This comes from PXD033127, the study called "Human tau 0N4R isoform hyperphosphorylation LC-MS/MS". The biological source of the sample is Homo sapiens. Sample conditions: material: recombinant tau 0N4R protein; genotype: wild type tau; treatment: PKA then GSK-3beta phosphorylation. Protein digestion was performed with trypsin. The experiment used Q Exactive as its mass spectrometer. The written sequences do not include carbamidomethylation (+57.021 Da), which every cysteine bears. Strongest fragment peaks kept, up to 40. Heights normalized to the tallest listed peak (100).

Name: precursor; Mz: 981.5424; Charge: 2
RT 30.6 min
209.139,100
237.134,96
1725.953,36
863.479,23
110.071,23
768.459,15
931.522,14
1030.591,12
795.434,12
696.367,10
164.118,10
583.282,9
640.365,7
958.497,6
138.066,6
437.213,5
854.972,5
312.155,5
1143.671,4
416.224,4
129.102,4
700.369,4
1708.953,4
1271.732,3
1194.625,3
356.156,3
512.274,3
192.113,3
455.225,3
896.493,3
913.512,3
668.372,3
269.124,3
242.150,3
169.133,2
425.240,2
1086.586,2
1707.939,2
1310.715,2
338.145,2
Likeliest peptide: HVPGGGSVQIVYKPVDLS[Dehydrated]K
Assignment confidence: speculative
Not ruled out: HVPGGGSVQIVYKPVD[Dehydrated]LSK [speculative]
The doubt is over which residue is modified.
Measured neutral mass: 1961.070 Da
Peaks accounted for under the best match:
110.071	imm(H)
129.102	y1-H2O
209.139	a2
237.134	b2
242.150	int(QI)
269.124	int(PGGG)
312.155	int(PVD)
356.156	int(PGGGS)
425.240	int(PVDL)
455.225	int(PGGGSV)
640.365	y6
768.459	y7
854.972	y17-NH3²⁺
863.479	y17²⁺
913.512	y8-H2O
931.522	y8
1030.591	y9
1143.671	y10
1194.625	b12
1271.732	y11
1707.939	y17-H2O
1708.953	y17-H2O iso1
1725.953	y17